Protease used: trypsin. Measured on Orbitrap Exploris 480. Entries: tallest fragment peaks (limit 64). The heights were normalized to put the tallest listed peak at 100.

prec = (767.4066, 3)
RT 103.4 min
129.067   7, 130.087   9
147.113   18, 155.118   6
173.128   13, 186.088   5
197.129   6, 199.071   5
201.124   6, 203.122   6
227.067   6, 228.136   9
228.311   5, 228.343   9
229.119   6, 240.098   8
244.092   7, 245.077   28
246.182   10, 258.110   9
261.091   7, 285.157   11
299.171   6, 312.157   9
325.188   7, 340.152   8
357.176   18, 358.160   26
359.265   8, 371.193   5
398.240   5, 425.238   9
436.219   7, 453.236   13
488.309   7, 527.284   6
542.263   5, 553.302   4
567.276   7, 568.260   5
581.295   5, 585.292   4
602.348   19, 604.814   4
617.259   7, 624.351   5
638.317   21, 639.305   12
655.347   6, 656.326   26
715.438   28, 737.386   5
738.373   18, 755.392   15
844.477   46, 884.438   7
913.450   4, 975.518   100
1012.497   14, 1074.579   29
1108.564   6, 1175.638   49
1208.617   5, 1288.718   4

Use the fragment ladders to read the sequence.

With a charge of 3+, the precursor at m/z 767.4066 amounts to 2299.198 Da as a neutral molecule.

The y series goes from the C-terminus, and its starting value is water plus a proton (19.018):
y1 147.113: +128.095 = K
y2 246.182: +99.069 = V
y3 359.265: +113.083 = L/I
y4 488.309: +129.044 = E
y5 602.348: +114.039 = N
y6 715.438: +113.090 = L/I
y7 844.477: +129.039 = E
y8 975.518: +131.041 = M
y9 1074.579: +99.061 = V
y10 1175.638: +101.059 = T
y11 1288.718: +113.080 = L/I
The whole peptide (MH+) lies 1011.49 above the last y ion, matching a stretch of undetermined residues

For the b series, read from the N-terminus and start from a proton (1.007):
b2 245.077: +244.070 = a gap consistent with D + E, or M(+15.99) + P
b3 358.160: +113.083 = L/I
b5 585.292: +227.132 = a gap consistent with A + R, or L/I + N, or Q + V
b6 656.326: +71.034 = A
b7 755.392: +99.066 = V
b8 884.438: +129.046 = E
b9 1012.497: +128.059 = Q

Sequence with mass gaps: [244.070 Da]L[227.132 Da]AVEQLTVMELNELVK. L = Leu or Ile.

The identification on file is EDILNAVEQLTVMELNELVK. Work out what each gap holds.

244.070 = ED (calculated 244.070)
227.132 = LN (calculated 227.127)
The whole peptide comes to 2299.198 Da, against 2299.198 measured.

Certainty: 0.99
Ions assigned:
130.087	y1-17
147.113	y1
173.128	int. TV-28
186.088	int. NA
201.124	int. TV
227.067	b2-18
228.136	int. LN
229.119	int. DI
240.098	int. EQ-18
244.092	int. NE
245.077	b2
246.182	y2
258.110	int. EQ
261.091	int. ME
285.157	int. NAV
299.171	int. LNA
340.152	b3-18
357.176	int. VEQ
358.160	b3
359.265	y3
371.193	int. EQL
398.240	int. LNAV
453.236	b4-18
488.309	y4
567.276	b5-18
568.260	b5-17
585.292	b5
602.348	y5
638.317	b6-18
639.305	b6-17
656.326	b6
715.438	y6
737.386	b7-18
738.373	b7-17
755.392	b7
844.477	y7
884.438	b8
975.518	y8
1012.497	b9
1074.579	y9
1108.564	b10-17
1175.638	y10
1208.617	b11-18
1288.718	y11